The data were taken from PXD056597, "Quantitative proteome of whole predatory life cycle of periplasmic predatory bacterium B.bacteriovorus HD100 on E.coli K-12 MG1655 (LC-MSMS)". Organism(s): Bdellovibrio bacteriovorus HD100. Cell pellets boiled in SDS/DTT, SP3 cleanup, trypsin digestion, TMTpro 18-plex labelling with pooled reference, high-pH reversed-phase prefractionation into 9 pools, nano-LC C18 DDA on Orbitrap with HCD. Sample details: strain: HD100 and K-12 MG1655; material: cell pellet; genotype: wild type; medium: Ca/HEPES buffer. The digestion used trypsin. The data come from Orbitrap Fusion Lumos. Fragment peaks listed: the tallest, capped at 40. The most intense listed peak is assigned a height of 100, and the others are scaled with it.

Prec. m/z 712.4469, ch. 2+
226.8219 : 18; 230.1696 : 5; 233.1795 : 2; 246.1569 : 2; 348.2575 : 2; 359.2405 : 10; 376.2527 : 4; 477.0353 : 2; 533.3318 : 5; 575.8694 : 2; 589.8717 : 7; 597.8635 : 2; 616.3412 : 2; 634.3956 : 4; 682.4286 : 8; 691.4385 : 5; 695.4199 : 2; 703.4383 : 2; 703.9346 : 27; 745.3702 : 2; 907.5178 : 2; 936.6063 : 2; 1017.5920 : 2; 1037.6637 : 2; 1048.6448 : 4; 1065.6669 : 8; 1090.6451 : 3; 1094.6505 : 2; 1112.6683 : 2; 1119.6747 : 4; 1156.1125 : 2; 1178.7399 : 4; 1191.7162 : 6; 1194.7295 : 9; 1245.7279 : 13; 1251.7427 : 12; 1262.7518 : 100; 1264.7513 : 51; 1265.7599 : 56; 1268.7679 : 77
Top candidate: [TMTpro]-AK[TMTpro]QEIAR
ID confidence: 0.95
Modified residues: a TMTpro tag on the N-terminus and a TMTpro tag on K2; Molecular formula: C50[13C]14H112N14[15N]4O17; Matched intensity: 17%; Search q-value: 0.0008; From protein: Uncharacterized protein (Bd2697, Q6MJS2); Position in protein: 221-227; Protein's organism: Bdellovibrio bacteriovorus; Measured neutral mass: 1422.879 Da; Order not shown by the fragments: A6-R7
Ions assigned:
246.1569  y2
348.2575  a1
359.2405  y3
376.2527  b1
533.3318  b4²⁺
589.8717  b5²⁺
616.3412  y5
703.4383  parent-H2O²⁺
703.9346  parent-NH3²⁺
936.6063  b3
1037.6637  a4
1048.6448  y6
1065.6669  b4
1178.7399  b5